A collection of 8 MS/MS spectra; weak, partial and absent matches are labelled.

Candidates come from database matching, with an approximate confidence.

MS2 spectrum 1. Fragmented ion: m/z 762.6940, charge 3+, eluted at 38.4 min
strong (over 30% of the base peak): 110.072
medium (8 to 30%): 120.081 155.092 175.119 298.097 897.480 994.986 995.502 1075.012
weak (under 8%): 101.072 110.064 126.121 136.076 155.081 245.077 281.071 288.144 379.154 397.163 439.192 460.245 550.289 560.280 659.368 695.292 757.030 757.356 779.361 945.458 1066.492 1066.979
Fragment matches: 175.12 = y1 +R, 897.48 = y8, 945.46 = y16 2+, 994.99 = y17 2+ +V, 1075.01 = y18 2+ +C[+57.0215], 298.10 = b2 +HC[+57.0215], 397.16 = b3 +V, 695.29 = b11 2+, 995.50 = y9-NH3, 1066.49 = y18-NH3 2+, 379.15 = b3-H2O, 757.03 = p-NH3 3+, 245.08 = ED internal, 110.07 = imm. H, 120.08 = imm. F
First choice: HC[+57.0215]VTFVLHEEDHTLGNSLR with a sodium ion in place of a proton (+21.982 Da) (unlocalised)
Probability correct: 0.40

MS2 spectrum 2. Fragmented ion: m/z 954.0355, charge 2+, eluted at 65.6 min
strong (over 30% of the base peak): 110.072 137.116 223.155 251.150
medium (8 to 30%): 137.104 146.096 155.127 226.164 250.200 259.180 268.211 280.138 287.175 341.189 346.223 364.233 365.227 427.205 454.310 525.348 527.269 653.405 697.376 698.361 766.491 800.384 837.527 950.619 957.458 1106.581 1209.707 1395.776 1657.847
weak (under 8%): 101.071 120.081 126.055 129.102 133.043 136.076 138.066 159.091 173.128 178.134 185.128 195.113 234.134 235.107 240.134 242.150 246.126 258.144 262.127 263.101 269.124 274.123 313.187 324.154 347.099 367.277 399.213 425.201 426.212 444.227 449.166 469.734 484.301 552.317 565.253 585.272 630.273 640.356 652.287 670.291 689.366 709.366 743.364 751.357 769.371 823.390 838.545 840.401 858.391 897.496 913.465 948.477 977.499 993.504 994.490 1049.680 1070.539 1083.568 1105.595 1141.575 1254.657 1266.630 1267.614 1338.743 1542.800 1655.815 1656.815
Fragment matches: 155.13 = y1 +K[+8.0142], 268.21 = y2 +I, 367.28 = y3 +V, 454.31 = y4 +S, 525.35 = y5 +A, 653.41 = y6 +Q, 766.49 = y7 +L, 837.53 = y8 +A, 950.62 = y9 +I, 1049.68 = y10 +V, 1209.71 = y11 +C[+57.0215], 1338.74 = y12 +E, 1395.78 = y13 +G, 897.50 = y16 2+ +K[+8.0142]DF, 250.20 = b2 +LK[+8.0142], 365.23 = b3 +D, 698.36 = b6 +FGE, 858.39 = b7 +C[+57.0215], 957.46 = b8 +V, 1070.54 = b9 +I, 1141.58 = b10 +A, 1254.66 = b11 +L, 137.12 = y1-H2O, 240.13 = ASV-H2O internal, 258.14 = ASV internal, 313.19 = ALQ internal, 347.10 = GEC[+57.0215] internal, 399.21 = K[+8.0142]DF internal, 444.23 = C[+57.0215]VIA internal, 449.17 = DFGE internal, 101.07 = imm. Q, 120.08 = imm. F, 133.04 = imm. C(cam)
First choice: LK[+8.0142]DFGEC[+57.0215]VIALQASVIK[+8.0142]
Probability correct: 0.99
PTMs: a heavy SILAC label on K2, carbamidomethylation on C7 and a heavy SILAC label on K17
Elemental formula: C73[13C]12H143N17[15N]4O25S
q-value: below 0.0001
Source protein: Tyrosine-protein kinase BAZ1B (BAZ1B, Q9UIG0)

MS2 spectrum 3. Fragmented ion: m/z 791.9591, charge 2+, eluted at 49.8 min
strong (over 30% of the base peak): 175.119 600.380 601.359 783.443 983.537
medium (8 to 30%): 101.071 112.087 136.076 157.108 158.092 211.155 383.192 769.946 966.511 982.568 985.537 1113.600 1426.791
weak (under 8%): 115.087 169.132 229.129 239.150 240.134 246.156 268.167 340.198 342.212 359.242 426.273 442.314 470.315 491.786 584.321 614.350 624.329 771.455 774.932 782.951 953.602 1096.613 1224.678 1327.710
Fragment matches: 175.12 = y1 +R, 246.16 = y2 +A, 359.24 = y3 +L, 600.38 = y5 +IQ, 982.57 = y8 +PK[+42.0106]D, 491.79 = y8 2+, 1113.60 = y9 +M, 1426.79 = y12 +VTI, 470.32 = b4, 601.36 = b5 +M, 983.54 = b8 +PK[+42.0106]D, 1096.61 = b9 +I, 1224.68 = b10 +Q, 157.11 = y1-H2O, 158.09 = y1-NH3, 229.13 = y2-NH3, 342.21 = y3-NH3, 239.15 = b2-NH3, 340.20 = b3-NH3, 584.32 = b5-NH3, 966.51 = b8-NH3, 442.31 = a4, 782.95 = p-H2O 2+, 783.44 = p-NH3 2+, 268.17 = PK[+42.0106] internal, 383.19 = PK[+42.0106]D internal, 426.27 = IQLA internal, 101.07 = imm. Q, 112.09 = imm. R-NH3
First choice: RVTIMPK[+42.0106]DIQLAR
Probability correct: 0.90
PTMs: acetylation on K7
Elemental formula: C69H123N21O19S
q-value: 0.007

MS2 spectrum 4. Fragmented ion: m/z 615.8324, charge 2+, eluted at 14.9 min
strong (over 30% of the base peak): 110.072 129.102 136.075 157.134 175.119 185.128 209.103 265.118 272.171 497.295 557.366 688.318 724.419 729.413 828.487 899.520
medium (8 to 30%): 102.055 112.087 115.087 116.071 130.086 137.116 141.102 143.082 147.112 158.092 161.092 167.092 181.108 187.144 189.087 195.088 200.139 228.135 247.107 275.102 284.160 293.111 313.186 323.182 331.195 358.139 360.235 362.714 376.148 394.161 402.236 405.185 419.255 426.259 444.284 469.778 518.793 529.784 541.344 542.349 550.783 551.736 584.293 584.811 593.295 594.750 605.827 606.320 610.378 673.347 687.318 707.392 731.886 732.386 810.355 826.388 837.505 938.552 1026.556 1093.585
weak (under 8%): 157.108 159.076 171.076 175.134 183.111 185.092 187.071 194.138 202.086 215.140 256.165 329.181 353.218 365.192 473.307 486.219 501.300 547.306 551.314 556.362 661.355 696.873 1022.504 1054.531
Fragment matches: 175.12 = y1 +R, 360.24 = y2 +K[+57.0215], 497.30 = y3 +H, 610.38 = y4 +I, 724.42 = y5 +N, 362.71 = y5 2+, 837.51 = y6 +I, 419.26 = y6 2+, 938.55 = y7 +T, 469.78 = y7 2+, 551.31 = y8 2+ +Y, 293.11 = b2 +EY, 394.16 = b3 +T, 157.11 = y1-H2O, 158.09 = y1-NH3, 707.39 = y5-NH3, 275.10 = b2-H2O, 376.15 = b3-H2O, 102.06 = a1, 265.12 = a2, 329.18 = TIN internal, 365.19 = NIH internal, 110.07 = imm. H, 112.09 = imm. R-NH3, 136.08 = imm. Y
First choice: EYTINIHK[+57.0215]R
Probability correct: 0.70

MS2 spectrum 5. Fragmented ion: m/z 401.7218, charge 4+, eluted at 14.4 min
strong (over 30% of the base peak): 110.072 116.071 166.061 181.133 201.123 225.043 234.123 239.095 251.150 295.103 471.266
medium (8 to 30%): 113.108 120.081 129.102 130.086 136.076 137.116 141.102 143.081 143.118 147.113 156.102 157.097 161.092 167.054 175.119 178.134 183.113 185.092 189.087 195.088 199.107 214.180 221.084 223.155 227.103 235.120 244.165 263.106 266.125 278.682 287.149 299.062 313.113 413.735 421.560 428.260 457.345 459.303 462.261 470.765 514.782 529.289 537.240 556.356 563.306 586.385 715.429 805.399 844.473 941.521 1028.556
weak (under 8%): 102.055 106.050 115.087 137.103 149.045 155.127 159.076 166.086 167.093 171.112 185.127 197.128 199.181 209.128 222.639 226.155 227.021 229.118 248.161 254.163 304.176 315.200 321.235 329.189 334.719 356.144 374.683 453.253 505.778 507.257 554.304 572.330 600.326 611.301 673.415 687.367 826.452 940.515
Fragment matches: 155.13 = y1 +K[+8.0142], 321.24 = y2 +R[+10.0083], 457.35 = y3 +K[+8.0142], 586.39 = y4 +E, 715.43 = y5 +E, 844.47 = y6 +E, 941.52 = y7 +P, 471.27 = y7 2+, 1028.56 = y8 +S, 514.78 = y8 2+, 563.31 = y9 2+ +P, 421.56 = y10 3+ +H, 229.12 = b2 +DL, 137.12 = y1-H2O, 413.74 = y6-H2O 2+, 462.26 = y7-H2O 2+, 505.78 = y8-H2O 2+, 554.30 = y9-H2O 2+, 201.12 = a2, 356.14 = PEE internal, 102.06 = imm. E, 110.07 = imm. H
First choice: DLLHPSPEEEK[+8.0142]R[+10.0083]K[+8.0142]
Probability correct: 0.99
PTMs: a heavy SILAC label on K11, a heavy SILAC label on R12 and a heavy SILAC label on K13
Elemental formula: C50[13C]18H112N12[15N]8O23
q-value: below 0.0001
Source protein: Small ribosomal subunit protein eS27 (RPS27, P42677)

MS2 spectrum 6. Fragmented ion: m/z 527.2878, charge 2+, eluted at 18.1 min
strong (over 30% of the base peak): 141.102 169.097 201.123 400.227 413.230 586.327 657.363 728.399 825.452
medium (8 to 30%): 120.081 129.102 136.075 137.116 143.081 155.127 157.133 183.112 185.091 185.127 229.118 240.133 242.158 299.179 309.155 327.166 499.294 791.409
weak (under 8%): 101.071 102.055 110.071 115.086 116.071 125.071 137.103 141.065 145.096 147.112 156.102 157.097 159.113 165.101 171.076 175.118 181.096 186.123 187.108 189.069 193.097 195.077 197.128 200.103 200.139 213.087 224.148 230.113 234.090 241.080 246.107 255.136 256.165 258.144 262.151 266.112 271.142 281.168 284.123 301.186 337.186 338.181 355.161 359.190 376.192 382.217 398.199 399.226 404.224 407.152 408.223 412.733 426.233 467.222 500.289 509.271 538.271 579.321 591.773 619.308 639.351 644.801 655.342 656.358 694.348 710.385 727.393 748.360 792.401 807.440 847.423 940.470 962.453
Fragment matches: 155.13 = y1 +K[+8.0142], 242.16 = y2 +S, 299.18 = y3 +G, 400.23 = y4 +T, 499.29 = y5 +V, 586.33 = y6 +S, 657.36 = y7 +A, 728.40 = y8 +A, 825.45 = y9 +P, 413.23 = y9 2+, 229.12 = b2 +LD, 137.12 = y1-H2O, 224.15 = y2-H2O, 281.17 = y3-H2O, 382.22 = y4-H2O, 639.35 = y7-H2O, 710.39 = y8-H2O, 807.44 = y9-H2O, 404.22 = y9-H2O 2+, 201.12 = a2, 115.09 = AA-CO internal, 141.10 = PA-CO internal, 143.08 = AA internal, 159.11 = SV-CO internal, 169.10 = PA internal, 185.09 = DP-CO internal, 187.11 = SV internal, 213.09 = DP internal, 230.11 = AAS internal, 240.13 = PAA internal, 246.11 = TGS internal, 258.14 = ASV internal, 284.12 = DPA internal, 327.17 = PAAS internal, 355.16 = DPAA internal, 359.19 = ASVT internal, 426.23 = PAASV internal
First choice: LDPAASVTGSK[+8.0142]
Probability correct: 0.99
PTMs: a heavy SILAC label on K11
Elemental formula: C38[13C]6H76N10[15N]2O17
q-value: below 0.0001
Source protein: Proliferation marker protein Ki-67 (MKI67, P46013)

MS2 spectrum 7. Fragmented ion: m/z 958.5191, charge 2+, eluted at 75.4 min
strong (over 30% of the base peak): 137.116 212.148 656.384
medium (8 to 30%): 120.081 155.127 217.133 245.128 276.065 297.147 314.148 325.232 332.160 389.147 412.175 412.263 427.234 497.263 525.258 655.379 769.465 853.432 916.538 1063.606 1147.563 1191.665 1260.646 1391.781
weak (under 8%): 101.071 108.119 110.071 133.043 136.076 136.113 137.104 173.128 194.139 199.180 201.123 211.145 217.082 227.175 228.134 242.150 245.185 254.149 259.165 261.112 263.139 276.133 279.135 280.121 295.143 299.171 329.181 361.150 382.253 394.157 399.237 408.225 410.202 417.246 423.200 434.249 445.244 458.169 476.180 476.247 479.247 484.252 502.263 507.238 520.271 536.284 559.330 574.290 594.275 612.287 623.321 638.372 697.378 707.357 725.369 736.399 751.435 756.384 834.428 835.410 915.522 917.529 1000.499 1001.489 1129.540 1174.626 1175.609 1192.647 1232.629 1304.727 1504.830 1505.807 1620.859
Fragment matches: 155.13 = y1 +K[+8.0142], 212.15 = y2 +G, 325.23 = y3 +L, 412.26 = y4 +S, 559.33 = y5 +F, 656.38 = y6 +P, 769.47 = y7 +L, 916.54 = y8 +F, 1063.61 = y9 +F, 1191.67 = y10 +Q, 1391.78 = y12 +SL, 297.15 = b2 +K[+8.0142]C[+57.0215], 412.18 = b3 +D, 525.26 = b4 +I, 612.29 = b5 +S, 725.37 = b6 +L, 853.43 = b7 +Q, 1000.50 = b8 +F, 1147.56 = b9 +F, 574.29 = b9 2+, 1260.65 = b10 +L, 137.12 = y1-H2O, 194.14 = y2-H2O, 638.37 = y6-H2O, 1174.63 = y10-NH3, 279.14 = b2-H2O, 280.12 = b2-NH3, 594.28 = b5-H2O, 707.36 = b6-H2O, 497.26 = a4, 697.38 = a6, 173.13 = IS-CO internal, 201.12 = IS internal, 211.15 = LP internal, 217.13 = PF-CO internal, 242.15 = LQ internal, 245.13 = PF internal, 276.07 = C[+57.0215]D internal, 276.13 = QF internal, 295.14 = FF internal, 314.15 = PFS-H2O internal, 329.18 = SLQ internal, 332.16 = PFS internal, 389.15 = C[+57.0215]DI internal, 408.23 = FFL internal, 423.20 = QFF internal, 445.24 = LPFS internal, 476.18 = C[+57.0215]DIS internal, 476.25 = SLQF internal, 502.26 = PFSLG internal, 536.28 = LQFF internal, 101.07 = imm. Q, 120.08 = imm. F, 133.04 = imm. C(cam)
First choice: K[+8.0142]C[+57.0215]DISLQFFLPFSLGK[+8.0142]
Probability correct: 0.99
PTMs: a heavy SILAC label on K1, carbamidomethylation on C2 and a heavy SILAC label on K16
Elemental formula: C78[13C]12H138N16[15N]4O23S
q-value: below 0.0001
Source protein: X-ray repair cross-complementing protein 5 (XRCC5, P13010)

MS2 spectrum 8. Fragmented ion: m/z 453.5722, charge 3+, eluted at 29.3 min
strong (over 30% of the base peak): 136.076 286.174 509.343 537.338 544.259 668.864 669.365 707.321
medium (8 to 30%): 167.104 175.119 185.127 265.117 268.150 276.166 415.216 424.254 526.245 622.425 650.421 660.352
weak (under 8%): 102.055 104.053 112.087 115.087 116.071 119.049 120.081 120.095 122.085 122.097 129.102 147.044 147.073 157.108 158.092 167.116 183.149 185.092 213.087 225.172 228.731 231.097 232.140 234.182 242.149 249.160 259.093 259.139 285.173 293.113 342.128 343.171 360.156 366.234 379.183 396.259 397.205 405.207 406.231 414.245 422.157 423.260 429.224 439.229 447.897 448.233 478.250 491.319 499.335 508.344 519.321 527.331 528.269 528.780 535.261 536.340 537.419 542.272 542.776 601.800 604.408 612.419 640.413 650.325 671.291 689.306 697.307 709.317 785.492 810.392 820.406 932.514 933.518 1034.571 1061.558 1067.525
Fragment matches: 175.12 = y1 +R, 276.17 = y2 +T, 360.16 = y5 2+ +YEE[+21.9819], 601.80 = y10 2+, 414.25 = b4, 527.33 = b5 +L, 640.41 = b6 +I, 932.51 = b8 +YE, 542.27 = b9 2+ +E[+21.9819], 157.11 = y1-H2O, 158.09 = y1-NH3, 259.14 = y2-NH3, 499.34 = a5, 612.42 = a6, 447.90 = p-NH3 3+, 102.06 = imm. E, 112.09 = imm. R-NH3, 136.08 = imm. Y, 542.78 = b9 2+ M+1, 933.52 = b8 M+1
First choice: RISGLIYEETR and a sodium ion in place of a proton (+21.982 Da), position not fixed by the fragments
Probability correct: 0.55

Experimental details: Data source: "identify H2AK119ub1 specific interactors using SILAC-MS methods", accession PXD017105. The sample material stems from Homo sapiens. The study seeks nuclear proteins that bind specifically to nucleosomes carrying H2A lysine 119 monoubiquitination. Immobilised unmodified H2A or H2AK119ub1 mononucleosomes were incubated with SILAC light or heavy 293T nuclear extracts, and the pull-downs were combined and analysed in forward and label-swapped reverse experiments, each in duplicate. The sample: strain: HEK293T; material: nuclear extract pull-down; extract: mononucleosome pull-down, in-gel digest; bait: H2AK119ub1 mononucleosome and unmodified H2A mononucleosome mixed. enzyme=trypsin. For these measurements the instrument was Q Exactive and fragmentation was done by HCD.